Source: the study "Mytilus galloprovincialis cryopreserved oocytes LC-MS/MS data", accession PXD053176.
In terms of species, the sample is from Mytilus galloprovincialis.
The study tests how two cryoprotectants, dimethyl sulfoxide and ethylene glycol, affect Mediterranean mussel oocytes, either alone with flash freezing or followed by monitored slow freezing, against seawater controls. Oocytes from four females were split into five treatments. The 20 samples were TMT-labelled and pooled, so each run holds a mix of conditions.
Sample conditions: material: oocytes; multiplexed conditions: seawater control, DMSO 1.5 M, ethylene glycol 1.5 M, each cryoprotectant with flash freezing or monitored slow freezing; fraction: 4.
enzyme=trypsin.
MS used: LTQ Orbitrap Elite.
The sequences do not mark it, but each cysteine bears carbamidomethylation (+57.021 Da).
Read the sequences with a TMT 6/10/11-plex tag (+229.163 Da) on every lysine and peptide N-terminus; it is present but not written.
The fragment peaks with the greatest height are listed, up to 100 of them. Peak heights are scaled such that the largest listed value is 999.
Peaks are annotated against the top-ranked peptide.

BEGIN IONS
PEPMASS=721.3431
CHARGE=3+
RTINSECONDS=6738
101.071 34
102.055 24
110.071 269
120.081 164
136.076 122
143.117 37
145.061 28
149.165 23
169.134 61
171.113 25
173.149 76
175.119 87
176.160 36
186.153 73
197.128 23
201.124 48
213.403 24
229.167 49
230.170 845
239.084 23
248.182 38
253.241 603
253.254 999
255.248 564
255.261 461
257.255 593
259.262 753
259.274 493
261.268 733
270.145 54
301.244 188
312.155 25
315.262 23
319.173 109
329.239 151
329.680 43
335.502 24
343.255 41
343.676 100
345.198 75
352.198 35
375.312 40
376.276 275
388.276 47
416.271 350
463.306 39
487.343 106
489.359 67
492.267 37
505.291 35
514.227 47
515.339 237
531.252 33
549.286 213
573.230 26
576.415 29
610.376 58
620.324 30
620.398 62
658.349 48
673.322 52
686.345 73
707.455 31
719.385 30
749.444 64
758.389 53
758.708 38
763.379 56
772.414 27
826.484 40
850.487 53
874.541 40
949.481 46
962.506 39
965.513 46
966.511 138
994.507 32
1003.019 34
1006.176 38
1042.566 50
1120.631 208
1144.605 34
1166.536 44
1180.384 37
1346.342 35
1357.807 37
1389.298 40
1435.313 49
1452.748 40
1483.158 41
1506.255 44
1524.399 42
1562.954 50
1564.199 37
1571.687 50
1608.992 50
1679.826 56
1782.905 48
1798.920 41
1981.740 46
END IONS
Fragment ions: y1 +R 175.119, y3 +GS 319.173, y5 +PD 531.252, y7 +AA 673.322, y12 1166.536, b1 +D 345.198, b2 +F 492.267, b3 +G 549.286, b4 +H 686.345, b4(2+) 343.676, y5-NH3 514.227, a4 658.349, imm(H) 110.071, imm(F) 120.081, imm(Y) 136.076, cleaved tag 230.170
Sequence: DFGHFYGSSYVAAPDGSR (very likely, 90%)
Modified residues: only the fixed ones
Precursor error: +0.3 ppm
Share of listed intensity explained: 19%
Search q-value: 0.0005
Protein: Beta-ureidopropionase (MGAL_10B078571, A0A8B6BRQ2)
Species: Mytilus galloprovincialis
Neutral mass: 2161.007 Da